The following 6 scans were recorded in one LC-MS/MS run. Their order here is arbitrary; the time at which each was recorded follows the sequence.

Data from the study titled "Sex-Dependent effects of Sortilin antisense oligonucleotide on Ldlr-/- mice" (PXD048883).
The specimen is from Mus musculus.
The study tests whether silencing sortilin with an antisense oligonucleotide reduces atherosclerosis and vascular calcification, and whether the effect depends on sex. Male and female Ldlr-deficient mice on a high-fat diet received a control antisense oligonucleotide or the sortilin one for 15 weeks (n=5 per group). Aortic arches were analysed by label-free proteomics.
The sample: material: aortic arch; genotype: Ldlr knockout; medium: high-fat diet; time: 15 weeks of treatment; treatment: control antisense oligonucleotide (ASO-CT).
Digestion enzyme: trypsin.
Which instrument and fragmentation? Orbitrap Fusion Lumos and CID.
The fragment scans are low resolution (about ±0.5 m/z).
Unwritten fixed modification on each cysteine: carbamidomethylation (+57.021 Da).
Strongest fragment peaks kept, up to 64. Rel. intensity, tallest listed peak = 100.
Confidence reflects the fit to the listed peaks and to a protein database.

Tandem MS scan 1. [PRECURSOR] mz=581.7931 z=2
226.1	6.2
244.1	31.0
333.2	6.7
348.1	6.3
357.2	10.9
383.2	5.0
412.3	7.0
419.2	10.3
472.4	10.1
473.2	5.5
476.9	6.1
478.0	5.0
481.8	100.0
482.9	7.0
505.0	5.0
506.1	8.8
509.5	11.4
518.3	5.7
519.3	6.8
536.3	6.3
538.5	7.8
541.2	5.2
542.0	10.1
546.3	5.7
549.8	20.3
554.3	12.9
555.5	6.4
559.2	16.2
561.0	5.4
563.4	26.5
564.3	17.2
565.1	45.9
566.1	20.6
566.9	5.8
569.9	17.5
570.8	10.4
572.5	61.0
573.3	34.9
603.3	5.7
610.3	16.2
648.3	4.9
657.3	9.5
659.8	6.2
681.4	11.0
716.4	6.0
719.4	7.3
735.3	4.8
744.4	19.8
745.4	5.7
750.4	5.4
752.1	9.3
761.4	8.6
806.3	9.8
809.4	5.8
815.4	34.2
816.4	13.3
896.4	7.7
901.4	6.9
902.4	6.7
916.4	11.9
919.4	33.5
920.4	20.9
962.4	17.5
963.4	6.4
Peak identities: 244.1 is y2 +PK | 357.2 is y3 +L | 657.3 is y6 +DGQ | 744.4 is y7 +S | 815.4 is y8 +A | 962.4 is y9 +M[Oxidation] | 481.8 is y9++ | 348.1 is b3 +SLM[Oxidation] | 419.2 is b4 +A | 506.1 is b5 +S | 806.3 is b8 +DGQ | 919.4 is b9 +L | 226.1 is y2-H2O | 603.3 is b6-H2O | 901.4 is b9-H2O | 572.5 is parent-H2O++ | 745.4 is y7 iso1 | 816.4 is y8 iso1 | 920.4 is b9 iso1 | 963.4 is y9 iso1
Rank 1: SLM[Oxidation]ASDGQLPK
How sure: high
RT: 23.8 min

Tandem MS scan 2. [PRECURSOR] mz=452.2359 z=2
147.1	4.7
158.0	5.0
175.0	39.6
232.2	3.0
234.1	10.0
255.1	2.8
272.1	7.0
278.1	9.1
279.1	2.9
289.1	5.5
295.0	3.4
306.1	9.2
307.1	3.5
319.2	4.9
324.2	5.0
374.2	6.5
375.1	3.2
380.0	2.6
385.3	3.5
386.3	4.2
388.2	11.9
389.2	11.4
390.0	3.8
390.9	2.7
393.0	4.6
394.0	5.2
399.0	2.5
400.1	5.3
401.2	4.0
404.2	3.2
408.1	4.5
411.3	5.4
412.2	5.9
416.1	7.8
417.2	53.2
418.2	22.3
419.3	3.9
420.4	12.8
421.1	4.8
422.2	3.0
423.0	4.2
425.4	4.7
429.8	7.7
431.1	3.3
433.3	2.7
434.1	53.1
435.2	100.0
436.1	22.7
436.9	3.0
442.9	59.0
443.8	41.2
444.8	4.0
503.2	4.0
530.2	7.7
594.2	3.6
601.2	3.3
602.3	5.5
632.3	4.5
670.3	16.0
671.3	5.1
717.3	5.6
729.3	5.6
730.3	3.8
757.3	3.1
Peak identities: 175.0 is y1 +R | 503.2 is y4 +LQS | 632.3 is y5 +E | 272.1 is b2 +RD | 158.0 is y1-NH3 | 255.1 is b2-NH3 | 442.9 is parent-H2O++
Rank 1: RDELQSR
How sure: fairly high
RT: 0.6 min

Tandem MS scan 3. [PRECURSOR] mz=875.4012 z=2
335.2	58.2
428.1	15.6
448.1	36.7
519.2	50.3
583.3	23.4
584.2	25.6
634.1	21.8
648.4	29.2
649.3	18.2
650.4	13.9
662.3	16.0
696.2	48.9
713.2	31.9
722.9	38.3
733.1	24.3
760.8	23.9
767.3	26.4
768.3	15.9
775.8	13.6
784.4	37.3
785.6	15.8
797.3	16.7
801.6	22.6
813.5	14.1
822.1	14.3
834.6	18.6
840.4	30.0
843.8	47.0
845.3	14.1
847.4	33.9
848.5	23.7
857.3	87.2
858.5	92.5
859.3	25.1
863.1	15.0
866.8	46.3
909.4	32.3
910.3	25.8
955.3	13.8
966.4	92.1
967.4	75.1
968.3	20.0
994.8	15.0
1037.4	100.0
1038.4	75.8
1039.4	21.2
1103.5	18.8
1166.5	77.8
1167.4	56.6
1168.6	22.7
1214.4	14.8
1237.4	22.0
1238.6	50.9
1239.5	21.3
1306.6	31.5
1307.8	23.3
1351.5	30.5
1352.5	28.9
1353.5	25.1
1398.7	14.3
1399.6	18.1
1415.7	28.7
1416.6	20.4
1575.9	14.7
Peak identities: 335.2 is y2 +CR | 448.1 is y3 +I | 519.2 is y4 +A | 648.4 is y5 +E | 909.4 is y7 +NM[Oxidation] | 966.4 is y8 +G | 1037.4 is y9 +A | 1166.5 is y10 +E | 1237.4 is y11 +A | 1351.5 is y12 +N | 797.3 is y14++ +EI | 584.2 is b6 | 713.2 is b7 +E | 784.4 is b8 +A | 955.3 is b10 +GN | 1415.7 is b14 | 696.2 is b7-NH3 | 767.3 is b8-NH3 | 1214.4 is b12-NH3 | 866.8 is parent-H2O++ | 768.3 is b8-NH3 iso1 | 785.6 is b8 iso1 | 1038.4 is y9 iso1 | 1167.4 is y10 iso1 | 1352.5 is y12 iso1 | 1416.6 is b14 iso1
Rank 1: GVEINAEAGNM[Oxidation]EAICR
How sure: high
RT: 36.7 min

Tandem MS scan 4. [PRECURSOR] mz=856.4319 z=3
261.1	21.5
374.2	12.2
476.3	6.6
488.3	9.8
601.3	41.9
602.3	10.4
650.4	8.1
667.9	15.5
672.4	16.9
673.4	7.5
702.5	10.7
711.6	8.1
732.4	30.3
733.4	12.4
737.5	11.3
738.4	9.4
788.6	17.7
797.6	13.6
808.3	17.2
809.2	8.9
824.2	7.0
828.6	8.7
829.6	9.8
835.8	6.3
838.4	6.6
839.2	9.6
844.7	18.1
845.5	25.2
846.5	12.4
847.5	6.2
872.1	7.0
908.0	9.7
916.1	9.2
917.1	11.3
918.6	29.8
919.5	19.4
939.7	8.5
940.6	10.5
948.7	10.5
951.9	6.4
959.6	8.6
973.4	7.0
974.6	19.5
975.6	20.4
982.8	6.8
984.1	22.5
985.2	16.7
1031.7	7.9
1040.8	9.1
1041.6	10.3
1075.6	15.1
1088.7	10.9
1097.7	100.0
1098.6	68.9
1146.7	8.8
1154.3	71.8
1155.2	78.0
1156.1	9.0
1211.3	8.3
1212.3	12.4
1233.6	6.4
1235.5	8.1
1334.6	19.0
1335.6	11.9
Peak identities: 374.2 is y3 +LNK | 732.4 is y6 +MNI | 845.5 is y7 +L | 974.6 is y8 +E | 1075.6 is y9 +T | 1146.7 is y10 +A | 1233.6 is y11 +S | 948.7 is y17++ | 488.3 is b4 | 672.4 is b6 +LA | 959.6 is b9 +GDD | 1235.5 is b11 +M[Oxidation]E | 1334.6 is b12 +V | 667.9 is b12++ | 711.6 is b13++ +S | 797.6 is b15++ +AT | 918.6 is b17++ +EL | 1097.7 is b20++ +MNI | 1211.3 is b22++ +LN | 702.5 is b13-H2O++ | 1088.7 is b20-H2O++ | 261.1 is y2 or b2 | 601.3 is y5 or b5 | 984.1 is y18++ or b18++ | 1154.3 is y21++ or b21++ | 673.4 is b6 iso1 | 733.4 is y6 iso1 | 846.5 is y7 iso1 | 1335.6 is b12 iso1
Rank 1: LFVQLAGDDM[Oxidation]EVSATELMNILNK
How sure: high
RT: 92.2 min

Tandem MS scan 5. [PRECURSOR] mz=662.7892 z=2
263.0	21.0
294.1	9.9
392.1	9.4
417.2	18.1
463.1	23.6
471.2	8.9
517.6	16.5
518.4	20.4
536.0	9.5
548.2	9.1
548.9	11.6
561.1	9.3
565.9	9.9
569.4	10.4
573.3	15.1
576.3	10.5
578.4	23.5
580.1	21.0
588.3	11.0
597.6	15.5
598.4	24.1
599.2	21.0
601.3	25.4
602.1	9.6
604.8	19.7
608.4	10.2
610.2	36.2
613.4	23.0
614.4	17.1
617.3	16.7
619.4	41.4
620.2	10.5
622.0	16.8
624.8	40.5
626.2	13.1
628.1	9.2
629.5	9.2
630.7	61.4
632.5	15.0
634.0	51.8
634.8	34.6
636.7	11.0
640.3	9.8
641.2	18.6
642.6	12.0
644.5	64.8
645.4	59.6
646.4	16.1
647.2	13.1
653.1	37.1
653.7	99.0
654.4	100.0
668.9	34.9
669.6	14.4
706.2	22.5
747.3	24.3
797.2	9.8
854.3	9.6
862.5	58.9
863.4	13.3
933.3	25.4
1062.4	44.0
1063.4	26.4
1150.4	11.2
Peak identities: 417.2 is y3 +LER | 518.4 is y4 +T | 619.4 is y5 +T | 747.3 is y6 +Q | 862.5 is y7 +D | 933.3 is y8 +A | 1062.4 is y9 +E | 263.0 is b2 +DM[Oxidation] | 392.1 is b3 +E | 463.1 is b4 +A | 706.2 is b6 +DQ | 1150.4 is b10 | 601.3 is y5-H2O | 653.7 is parent-H2O++ | 602.1 is y5-H2O iso1 | 620.2 is y5 iso1 | 863.4 is y7 iso1 | 1063.4 is y9 iso1
Rank 1: DM[Oxidation]EADQTTLER
How sure: high
RT: 18.8 min

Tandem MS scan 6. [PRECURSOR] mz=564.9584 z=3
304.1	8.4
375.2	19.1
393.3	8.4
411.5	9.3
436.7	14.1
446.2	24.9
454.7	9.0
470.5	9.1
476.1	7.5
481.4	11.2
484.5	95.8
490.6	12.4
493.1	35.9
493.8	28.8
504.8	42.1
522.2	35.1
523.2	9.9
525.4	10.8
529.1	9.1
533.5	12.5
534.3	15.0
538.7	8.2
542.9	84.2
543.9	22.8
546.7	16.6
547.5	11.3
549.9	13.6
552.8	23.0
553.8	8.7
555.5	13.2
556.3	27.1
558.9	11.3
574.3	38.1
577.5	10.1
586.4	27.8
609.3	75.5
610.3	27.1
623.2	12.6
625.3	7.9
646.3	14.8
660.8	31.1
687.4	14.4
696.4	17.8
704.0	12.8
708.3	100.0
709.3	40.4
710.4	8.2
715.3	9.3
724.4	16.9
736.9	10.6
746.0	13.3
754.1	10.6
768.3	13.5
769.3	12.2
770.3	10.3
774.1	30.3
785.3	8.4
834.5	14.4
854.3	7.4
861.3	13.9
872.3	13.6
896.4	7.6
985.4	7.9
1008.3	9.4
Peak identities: 375.2 is y3 +EVK | 522.2 is y4 +F | 609.3 is y5 +S | 708.3 is y6 +V | 411.5 is y7++ +L | 454.7 is y8++ +S | 490.6 is y9++ +A | 546.7 is y10++ +L | 785.3 is b7 | 393.3 is b7++ | 872.3 is b8 +S | 436.7 is b8++ | 985.4 is b9 +L | 493.1 is b9++ | 542.9 is b10++ +V | 586.4 is b11++ +S | 724.4 is b13++ +FE | 774.1 is b14++ +V | 854.3 is b8-H2O | 484.5 is b9-H2O++ | 523.2 is y4 iso1 | 610.3 is y5 iso1 | 709.3 is y6 iso1
Rank 1: NDHYALASLVSFEVK
How sure: high
RT: 68.5 min